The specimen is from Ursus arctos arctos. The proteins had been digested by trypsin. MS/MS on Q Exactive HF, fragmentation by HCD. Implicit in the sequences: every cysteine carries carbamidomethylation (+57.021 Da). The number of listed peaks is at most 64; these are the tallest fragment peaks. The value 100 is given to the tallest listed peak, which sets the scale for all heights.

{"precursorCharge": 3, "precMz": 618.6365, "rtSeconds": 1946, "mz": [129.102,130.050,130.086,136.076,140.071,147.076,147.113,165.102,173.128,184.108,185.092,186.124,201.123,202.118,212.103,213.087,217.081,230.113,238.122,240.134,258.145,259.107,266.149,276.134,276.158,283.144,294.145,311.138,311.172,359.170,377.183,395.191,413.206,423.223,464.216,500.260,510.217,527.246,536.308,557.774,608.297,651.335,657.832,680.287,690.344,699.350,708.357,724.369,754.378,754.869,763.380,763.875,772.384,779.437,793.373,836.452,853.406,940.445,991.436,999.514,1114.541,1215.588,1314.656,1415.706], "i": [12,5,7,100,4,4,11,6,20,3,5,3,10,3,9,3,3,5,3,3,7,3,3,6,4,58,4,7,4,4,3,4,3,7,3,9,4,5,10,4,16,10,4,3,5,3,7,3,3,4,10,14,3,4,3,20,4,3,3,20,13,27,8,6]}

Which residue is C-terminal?
K, lysine.

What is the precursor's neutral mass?
1852.888 Da, found by subtracting 1.00728 from the m/z and multiplying the difference by 3.

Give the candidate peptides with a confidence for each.
YFQTVTDYGKDLFEK (almost certain)

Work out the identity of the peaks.
129.10 [y1-H2O], 130.09 [y1-NH3], 136.08 [Imm-Y], 147.11 [y1], 173.13 [internal TV-CO], 186.12 [internal GK], 201.12 [internal TV], 202.12 [internal QT-CO], 212.10 [internal QT-H2O], 217.08 [internal TD], 230.11 [internal QT], 258.15 [y2-H2O], 276.13 [internal FQ], 276.16 [y2], 283.14 [a2], 311.14 [b2], 359.17 [internal FQT-H2O], 377.18 [internal FQT], 423.22 [y3], 464.22 [internal DYGK], 500.26 [y8++], 536.31 [y4], 557.77 [y9++], 608.30 [y10++], 651.34 [y5], 657.83 [y11++], 699.35 [y12-H2O++], 708.36 [y12++], 763.38 [y13-H2O++], 763.88 [y13-NH3++], 772.38 [y13++], 836.45 [y7], 999.51 [y8], 1114.54 [y9], 1215.59 [y10], 1314.66 [y11], 1415.71 [y12]

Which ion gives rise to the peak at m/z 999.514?
m/z 999.514 represents y8, namely the last 8 residues (YGKDLFEK), charge 1+.

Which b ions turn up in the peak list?
b2.

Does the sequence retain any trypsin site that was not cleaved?
The missed-cleavage count is 1, with no cut after K10.

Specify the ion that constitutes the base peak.
m/z 136.076 is Imm-Y: the immonium ion of tyrosine.